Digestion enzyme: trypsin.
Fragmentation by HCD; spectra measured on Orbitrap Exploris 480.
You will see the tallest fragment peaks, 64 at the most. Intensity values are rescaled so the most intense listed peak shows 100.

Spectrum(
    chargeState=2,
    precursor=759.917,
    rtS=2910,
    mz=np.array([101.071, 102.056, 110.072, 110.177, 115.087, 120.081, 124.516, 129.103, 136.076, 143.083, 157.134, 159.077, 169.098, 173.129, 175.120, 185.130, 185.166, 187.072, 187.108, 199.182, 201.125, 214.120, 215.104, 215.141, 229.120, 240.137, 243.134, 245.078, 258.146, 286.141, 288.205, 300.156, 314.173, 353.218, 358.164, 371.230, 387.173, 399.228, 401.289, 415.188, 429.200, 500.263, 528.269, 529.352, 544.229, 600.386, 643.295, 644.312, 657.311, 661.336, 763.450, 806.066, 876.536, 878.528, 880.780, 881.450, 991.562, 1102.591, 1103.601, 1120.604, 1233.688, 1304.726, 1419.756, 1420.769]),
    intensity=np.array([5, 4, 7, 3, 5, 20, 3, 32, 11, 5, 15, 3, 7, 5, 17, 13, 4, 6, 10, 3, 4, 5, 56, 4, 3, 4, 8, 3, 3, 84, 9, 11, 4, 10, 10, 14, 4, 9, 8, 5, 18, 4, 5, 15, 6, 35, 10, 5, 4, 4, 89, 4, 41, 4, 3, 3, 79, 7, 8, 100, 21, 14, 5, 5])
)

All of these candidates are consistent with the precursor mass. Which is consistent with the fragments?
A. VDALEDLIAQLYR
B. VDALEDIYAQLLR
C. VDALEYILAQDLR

The answer is B, VDALEDIYAQLLR. Matched b and y ions by option: 13 for A, 17 for B and 11 for C.

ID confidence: almost certain, 99%
Ion assignments:
imm Q: 101.071
imm E: 102.056
imm Y: 136.076
internal-AL-CO: 157.134
internal-DA-CO: 159.077
y1: 175.120
internal-AL: 185.130
internal-DA: 187.072
a2: 187.108
internal-DI-CO: 201.125
b2: 215.104
internal-LE-CO: 215.141
internal-DI: 229.120
internal-LE: 243.134
internal-ED: 245.078
a3: 258.146
b3: 286.141
y2: 288.205
internal-DAL: 300.156
internal-ALE: 314.173
internal-LED: 358.164
a4: 371.230
b4: 399.228
y3: 401.289
internal-DALE: 429.200
b5: 528.269
y4: 529.352
y5: 600.386
b6: 643.295
y6: 763.450
y7: 876.536
y8: 991.562
y9-H2O: 1102.591
y9-H2O iso1: 1103.601
y9: 1120.604
y10: 1233.688
y11: 1304.726
y12: 1419.756
y12 iso1: 1420.769